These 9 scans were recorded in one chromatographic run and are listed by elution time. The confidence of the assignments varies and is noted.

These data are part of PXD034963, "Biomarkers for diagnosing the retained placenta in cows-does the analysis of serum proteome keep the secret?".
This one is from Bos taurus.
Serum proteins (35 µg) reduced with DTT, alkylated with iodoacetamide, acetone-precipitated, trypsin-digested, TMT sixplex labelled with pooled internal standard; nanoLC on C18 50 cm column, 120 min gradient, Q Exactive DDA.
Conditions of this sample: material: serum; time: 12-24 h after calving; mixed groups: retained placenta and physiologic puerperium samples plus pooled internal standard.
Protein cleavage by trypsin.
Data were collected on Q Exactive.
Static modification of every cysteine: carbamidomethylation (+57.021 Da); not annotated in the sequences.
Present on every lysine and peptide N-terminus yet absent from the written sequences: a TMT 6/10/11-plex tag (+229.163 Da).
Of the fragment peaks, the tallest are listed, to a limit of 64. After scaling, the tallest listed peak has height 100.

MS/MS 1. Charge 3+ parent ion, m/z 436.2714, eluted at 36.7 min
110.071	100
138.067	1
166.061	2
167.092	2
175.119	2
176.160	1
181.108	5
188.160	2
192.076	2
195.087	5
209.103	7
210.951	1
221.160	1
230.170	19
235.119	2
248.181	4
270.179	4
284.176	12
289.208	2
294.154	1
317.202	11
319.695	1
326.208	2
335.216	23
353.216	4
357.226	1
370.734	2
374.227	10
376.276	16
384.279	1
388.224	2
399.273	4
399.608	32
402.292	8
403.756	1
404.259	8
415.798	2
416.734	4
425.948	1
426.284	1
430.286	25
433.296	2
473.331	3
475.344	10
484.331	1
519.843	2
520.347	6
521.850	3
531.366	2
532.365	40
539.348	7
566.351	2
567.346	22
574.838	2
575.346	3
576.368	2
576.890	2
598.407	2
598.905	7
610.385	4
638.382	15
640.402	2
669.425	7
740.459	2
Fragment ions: 376.276 [y1], 475.344 [y2], 532.365 [y3], 669.425 [y4], 335.216 [y4++], 740.459 [y5], 370.734 [y5++], 317.202 [b1], 430.286 [b2], 567.346 [b3], 284.176 [b3++], 638.382 [b4], 319.695 [b4++], 388.224 [b5++], 416.734 [b6++], 289.208 [a1], 402.292 [a2], 539.348 [a3], 610.385 [a4], 167.092 [HG-CO internal], 181.108 [HA-CO internal], 195.087 [HG internal], 209.103 [HA internal], 294.154 [HGV internal], 110.071 [immonium H], 230.170 [tag ion]
Proposed sequence: SIHAHGVK - 0.99
Elemental formula: C53[13C]8H101N15[15N]2O14; Cleavages seen: 7 of 7; Organism: Bos taurus; Observed mass: 1305.792 Da; Specificity: one end was not made by the enzyme

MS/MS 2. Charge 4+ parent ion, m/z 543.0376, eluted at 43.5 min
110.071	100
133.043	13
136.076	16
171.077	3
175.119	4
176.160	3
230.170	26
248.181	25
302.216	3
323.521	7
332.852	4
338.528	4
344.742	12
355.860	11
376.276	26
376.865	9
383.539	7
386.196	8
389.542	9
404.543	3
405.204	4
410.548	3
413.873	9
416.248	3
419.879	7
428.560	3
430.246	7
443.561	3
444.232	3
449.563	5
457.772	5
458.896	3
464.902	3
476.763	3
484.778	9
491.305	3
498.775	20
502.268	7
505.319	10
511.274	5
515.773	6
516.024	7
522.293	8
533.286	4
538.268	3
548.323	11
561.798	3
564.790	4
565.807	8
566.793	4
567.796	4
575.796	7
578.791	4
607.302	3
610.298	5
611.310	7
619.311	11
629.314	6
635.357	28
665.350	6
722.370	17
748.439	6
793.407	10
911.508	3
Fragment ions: 376.276 [y1], 491.305 [y2], 548.323 [y3], 635.357 [y4], 748.439 [y5], 911.508 [y6], 430.246 [b6++], 498.775 [b7++], 332.852 [b7+++], 578.791 [b8++], 386.196 [b8+++], 629.314 [b9++], 419.879 [b9+++], 110.071 [immonium H], 133.043 [immonium C(cam)], 136.076 [immonium Y], 230.170 [tag ion]
Proposed sequence: RPSTSTHCTYISGDK picked at isotope +1 - 0.99
Elemental formula: C86[13C]8H152N24[15N]2O30S; Cleavages seen: 9 of 14; Organism: Bos taurus; Observed mass: 2168.121 Da (M+1 peak)

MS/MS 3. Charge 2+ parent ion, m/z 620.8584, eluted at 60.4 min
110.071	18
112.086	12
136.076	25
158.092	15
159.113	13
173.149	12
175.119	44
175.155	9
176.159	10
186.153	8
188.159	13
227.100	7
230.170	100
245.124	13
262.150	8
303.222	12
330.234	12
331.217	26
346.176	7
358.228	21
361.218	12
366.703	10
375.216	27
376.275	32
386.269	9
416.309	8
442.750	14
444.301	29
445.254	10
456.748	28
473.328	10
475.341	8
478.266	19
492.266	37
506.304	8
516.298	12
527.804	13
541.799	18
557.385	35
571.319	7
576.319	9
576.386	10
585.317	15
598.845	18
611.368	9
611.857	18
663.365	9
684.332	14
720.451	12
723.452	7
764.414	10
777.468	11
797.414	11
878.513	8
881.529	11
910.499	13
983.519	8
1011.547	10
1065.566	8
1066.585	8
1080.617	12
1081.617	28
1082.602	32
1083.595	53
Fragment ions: 175.119 [y1], 262.150 [y2], 684.332 [y6], 797.414 [y7], 910.499 [y8], 331.217 [b1], 444.301 [b2], 557.385 [b3], 720.451 [b4], 777.468 [b5], 878.513 [b6], 1066.585 [b8], 158.092 [y1-NH3], 245.124 [y2-NH3], 346.176 [y3-NH3], 303.222 [a1], 416.309 [a2], 611.857 [precursor-H2O++], 112.086 [immonium R-NH3], 136.076 [immonium Y], 230.170 [tag ion]
Proposed sequence: TLIYGTTSR - 0.75; else another sequence or form - 0.25
Observed mass: 1239.702 Da

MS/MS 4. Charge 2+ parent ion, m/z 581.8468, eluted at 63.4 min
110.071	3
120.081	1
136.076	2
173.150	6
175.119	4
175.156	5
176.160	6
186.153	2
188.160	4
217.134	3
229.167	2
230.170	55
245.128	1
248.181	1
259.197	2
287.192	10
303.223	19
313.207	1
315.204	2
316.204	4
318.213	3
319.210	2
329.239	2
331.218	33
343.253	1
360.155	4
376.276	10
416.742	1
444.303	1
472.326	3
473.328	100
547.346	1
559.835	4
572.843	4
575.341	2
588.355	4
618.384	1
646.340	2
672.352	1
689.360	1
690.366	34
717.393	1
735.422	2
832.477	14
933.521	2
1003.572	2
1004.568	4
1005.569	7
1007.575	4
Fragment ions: -
Proposed sequence: unidentified
Observed mass: 1161.679 Da

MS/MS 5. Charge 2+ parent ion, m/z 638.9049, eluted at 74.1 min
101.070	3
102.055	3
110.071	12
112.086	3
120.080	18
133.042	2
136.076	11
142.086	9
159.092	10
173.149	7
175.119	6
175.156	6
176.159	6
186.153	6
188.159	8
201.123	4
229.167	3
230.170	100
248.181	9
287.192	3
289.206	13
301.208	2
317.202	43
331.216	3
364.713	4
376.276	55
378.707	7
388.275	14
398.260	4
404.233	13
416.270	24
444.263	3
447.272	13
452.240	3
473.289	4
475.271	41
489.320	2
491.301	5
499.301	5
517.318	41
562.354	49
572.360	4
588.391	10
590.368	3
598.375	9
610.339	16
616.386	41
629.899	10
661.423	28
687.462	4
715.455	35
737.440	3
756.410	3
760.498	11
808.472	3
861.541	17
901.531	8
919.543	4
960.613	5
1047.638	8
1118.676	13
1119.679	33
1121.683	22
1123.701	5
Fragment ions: 376.276 [y1], 562.354 [y2], 661.423 [y3], 760.498 [y4], 861.541 [y5], 960.613 [y6], 317.202 [b1], 416.270 [b2], 517.318 [b3], 616.386 [b4], 715.455 [b5], 901.531 [b6], 398.260 [b2-H2O], 598.375 [b4-H2O], 289.206 [a1], 388.275 [a2], 489.320 [a3], 588.391 [a4], 687.462 [a5], 629.899 [precursor-H2O++], 201.123 [VT internal], 159.092 [immonium W], 230.170 [tag ion]
Proposed sequence: SVTVVWK - 0.99
Elemental formula: C55[13C]8H103N11[15N]2O14; Cleavages seen: 6 of 6; Observed mass: 1275.795 Da; Specificity: one end was not made by the enzyme

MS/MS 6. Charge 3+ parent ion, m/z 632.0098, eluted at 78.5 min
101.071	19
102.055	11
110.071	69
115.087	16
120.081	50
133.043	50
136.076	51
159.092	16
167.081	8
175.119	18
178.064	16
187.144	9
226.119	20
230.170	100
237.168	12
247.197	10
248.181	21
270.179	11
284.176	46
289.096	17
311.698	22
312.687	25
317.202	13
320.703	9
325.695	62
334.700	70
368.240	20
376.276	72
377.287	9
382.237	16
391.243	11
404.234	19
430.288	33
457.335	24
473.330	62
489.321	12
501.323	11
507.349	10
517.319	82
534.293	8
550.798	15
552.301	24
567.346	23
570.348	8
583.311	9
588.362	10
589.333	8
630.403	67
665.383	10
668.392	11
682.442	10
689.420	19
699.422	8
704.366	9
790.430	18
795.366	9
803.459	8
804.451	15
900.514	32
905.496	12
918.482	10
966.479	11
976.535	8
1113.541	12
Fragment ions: 376.276 [y1], 473.330 [y2], 237.168 [y2++], 689.420 [y4], 804.451 [y5], 905.496 [y6], 976.535 [y7], 317.202 [b1], 404.234 [b2], 517.319 [b3], 630.403 [b4], 790.430 [b5], 918.482 [b6], 489.321 [a3], 101.071 [immonium Q], 120.081 [immonium F], 133.043 [immonium C(cam)], 230.170 [tag ion]
Proposed sequence: SSLICQATDFS[Dehydrated]PK - 0.80; else SSLICQATD[Dehydrated]FSPK - 0.05; else another sequence or form - 0.15
Observed mass: 1893.008 Da

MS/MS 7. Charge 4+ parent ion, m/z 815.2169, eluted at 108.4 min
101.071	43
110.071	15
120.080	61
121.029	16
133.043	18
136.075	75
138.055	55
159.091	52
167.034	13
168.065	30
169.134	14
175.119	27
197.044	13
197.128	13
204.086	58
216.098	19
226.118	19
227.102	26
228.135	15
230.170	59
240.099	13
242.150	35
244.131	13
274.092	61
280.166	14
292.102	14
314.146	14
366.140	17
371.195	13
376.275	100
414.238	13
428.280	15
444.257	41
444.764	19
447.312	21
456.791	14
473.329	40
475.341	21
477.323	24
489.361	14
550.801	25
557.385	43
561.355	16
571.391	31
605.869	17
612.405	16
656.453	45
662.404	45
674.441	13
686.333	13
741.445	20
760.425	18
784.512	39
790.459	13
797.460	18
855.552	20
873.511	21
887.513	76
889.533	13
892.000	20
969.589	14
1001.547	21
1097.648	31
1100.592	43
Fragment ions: 376.275 [y1], 477.323 [y2], 662.404 [y4], 790.459 [y5], 887.513 [y6], 444.257 [y6++], 1001.547 [y7], 557.385 [b3], 656.453 [b4], 784.512 [b5], 855.552 [b6], 969.589 [b8], 1097.648 [b9], 314.146 [QGQ internal], 371.195 [QIE internal], 101.071 [immonium Q], 120.080 [immonium F], 230.170 [tag ion]
Proposed sequence: TLLVQAGGQIEQISQSFLLNPQGQTK picked at isotope +1 - 0.90
Elemental formula: C139[13C]8H244N36[15N]2O44; Cleavages seen: 12 of 25; Organism: Bos taurus; Observed mass: 3256.838 Da (M+1 peak)

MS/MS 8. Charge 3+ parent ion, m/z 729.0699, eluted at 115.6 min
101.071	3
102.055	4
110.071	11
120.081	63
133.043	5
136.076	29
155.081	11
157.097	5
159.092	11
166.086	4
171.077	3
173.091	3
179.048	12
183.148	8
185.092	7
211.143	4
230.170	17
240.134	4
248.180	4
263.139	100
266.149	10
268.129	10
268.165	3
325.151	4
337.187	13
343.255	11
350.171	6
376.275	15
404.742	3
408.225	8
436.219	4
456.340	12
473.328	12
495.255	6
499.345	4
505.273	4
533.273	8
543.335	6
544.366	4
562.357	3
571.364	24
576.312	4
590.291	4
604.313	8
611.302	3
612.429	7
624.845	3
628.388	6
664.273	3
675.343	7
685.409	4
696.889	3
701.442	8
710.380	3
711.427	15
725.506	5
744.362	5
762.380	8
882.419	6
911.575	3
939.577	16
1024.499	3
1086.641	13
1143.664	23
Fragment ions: -
Proposed sequence: no peptide assigned
Observed mass: 2184.188 Da

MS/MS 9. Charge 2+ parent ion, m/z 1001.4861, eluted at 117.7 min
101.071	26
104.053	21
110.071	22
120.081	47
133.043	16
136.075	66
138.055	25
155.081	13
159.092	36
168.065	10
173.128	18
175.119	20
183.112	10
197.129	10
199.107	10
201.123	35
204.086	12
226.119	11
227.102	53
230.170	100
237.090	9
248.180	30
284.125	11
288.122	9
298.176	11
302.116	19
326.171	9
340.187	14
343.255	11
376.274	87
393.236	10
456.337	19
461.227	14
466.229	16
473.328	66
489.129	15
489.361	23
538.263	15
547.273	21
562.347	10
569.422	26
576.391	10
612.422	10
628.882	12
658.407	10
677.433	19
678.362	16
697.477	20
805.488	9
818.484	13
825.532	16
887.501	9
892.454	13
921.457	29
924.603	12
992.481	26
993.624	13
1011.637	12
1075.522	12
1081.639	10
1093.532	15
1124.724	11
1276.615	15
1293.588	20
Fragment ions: 237.090 [y2], 393.236 [b1], 678.362 [b4], 921.457 [b6], 992.481 [b7], 1093.532 [b8], 1075.522 [b8-H2O], 1293.588 [b10-H2O], 101.071 [immonium Q], 104.053 [immonium M], 136.075 [immonium Y], 230.170 [tag ion]
Proposed sequence: YLGDQDATMSILDISM - 0.80; else another sequence or form - 0.20
Observed mass: 2000.958 Da